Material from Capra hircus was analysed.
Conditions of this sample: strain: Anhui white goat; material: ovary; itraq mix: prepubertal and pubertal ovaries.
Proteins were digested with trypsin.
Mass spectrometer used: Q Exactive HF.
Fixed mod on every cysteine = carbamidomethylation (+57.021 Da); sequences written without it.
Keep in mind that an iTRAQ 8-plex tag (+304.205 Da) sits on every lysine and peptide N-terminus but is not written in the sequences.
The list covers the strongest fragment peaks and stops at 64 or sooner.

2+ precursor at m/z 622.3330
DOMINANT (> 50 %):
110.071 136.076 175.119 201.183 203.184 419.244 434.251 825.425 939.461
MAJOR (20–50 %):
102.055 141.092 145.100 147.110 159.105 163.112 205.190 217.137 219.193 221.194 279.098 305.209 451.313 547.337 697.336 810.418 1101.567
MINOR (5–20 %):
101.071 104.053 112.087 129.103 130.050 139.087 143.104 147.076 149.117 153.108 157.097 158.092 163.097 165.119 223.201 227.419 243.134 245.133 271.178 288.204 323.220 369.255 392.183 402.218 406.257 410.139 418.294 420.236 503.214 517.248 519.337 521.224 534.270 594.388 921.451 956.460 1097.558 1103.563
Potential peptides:
* EIYDMIR, 99%
Modifications: only the fixed ones; Calculated mass: 1242.6585 Da; Matched intensity: 43%; Backbone bonds with an ion: 6 of 6; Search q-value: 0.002; Precursor neutral mass: 1242.651 Da; Order taken from the database: none
Peak assignments: y1 +R at 175.119 | y2 +I at 288.204 | y3 +M at 419.244 | y4 +D at 534.270 | y5 +Y at 697.336 | y6 +I at 810.418 | b1 +E at 434.251 | b2 +I at 547.337 | b4 +YD at 825.425 | b5 +M at 956.460 | y1-NH3 at 158.092 | y2-NH3 at 271.178 | y3-NH3 at 402.218 | y4-NH3 at 517.248 | a1 at 406.257 | a2 at 519.337 | int. IYD at 392.183 | int. YDM at 410.139 | imm(E) at 102.055 | imm(M) at 104.053 | imm(R-NH3) at 112.087 | imm(Y) at 136.076